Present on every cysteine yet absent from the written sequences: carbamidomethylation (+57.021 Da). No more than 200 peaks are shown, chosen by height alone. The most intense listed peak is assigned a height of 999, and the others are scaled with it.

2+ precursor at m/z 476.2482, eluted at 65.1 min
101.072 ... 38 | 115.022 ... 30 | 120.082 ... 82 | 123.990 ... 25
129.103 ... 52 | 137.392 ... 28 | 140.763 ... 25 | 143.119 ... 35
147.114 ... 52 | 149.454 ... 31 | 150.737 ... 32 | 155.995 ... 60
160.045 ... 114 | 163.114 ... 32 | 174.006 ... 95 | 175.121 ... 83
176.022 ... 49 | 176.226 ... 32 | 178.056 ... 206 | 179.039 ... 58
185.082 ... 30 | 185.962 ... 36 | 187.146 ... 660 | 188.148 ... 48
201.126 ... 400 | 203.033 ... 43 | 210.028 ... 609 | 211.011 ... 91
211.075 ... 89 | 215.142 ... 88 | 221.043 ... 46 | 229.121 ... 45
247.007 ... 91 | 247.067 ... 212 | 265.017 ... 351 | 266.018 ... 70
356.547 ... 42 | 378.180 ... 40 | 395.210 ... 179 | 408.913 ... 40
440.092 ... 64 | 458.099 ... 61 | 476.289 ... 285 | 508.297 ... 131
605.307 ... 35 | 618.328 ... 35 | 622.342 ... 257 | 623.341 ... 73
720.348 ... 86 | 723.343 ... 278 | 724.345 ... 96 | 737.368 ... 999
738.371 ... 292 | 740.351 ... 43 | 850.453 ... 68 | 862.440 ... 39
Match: TLDNLGYR
P(correct): 0.99
Modifications: none | Monoisotopic mass: 950.4821 Da | Precursor mass error: -0.3 ppm | Explained intensity: 48% | Cleavages seen: 6 of 7 | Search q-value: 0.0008 | Protein: Gamma-adducin (ADD3, Q9UEY8) | Protein's organism: Homo sapiens | Measured neutral mass: 950.482 Da | Stretches of unproven order: G6-Y7
Fragment assignments:
  175.121 y1
  187.146 a2
  188.148 a2 M+1
  201.126 int(LD-CO)
  215.142 b2
  229.121 int(LD)
  378.180 y3-NH3
  395.210 y3
  508.297 y4
  605.307 y5-NH3
  622.342 y5
  623.341 y5 M+1
  720.348 y6-NH3
  737.368 y6
  738.371 y6 M+1
  850.453 y7

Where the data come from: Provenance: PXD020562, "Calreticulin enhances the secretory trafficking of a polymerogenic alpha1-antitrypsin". This one is from Homo sapiens. Conditions of this sample: strain: Huh7.5; material: hepatoma cells; treatment: transfected with eYFP-ATZ; extract: GFP-Trap pull-down of eYFP-ATZ. Digestion protease: trypsin. Fragmentation was carried out by HCD.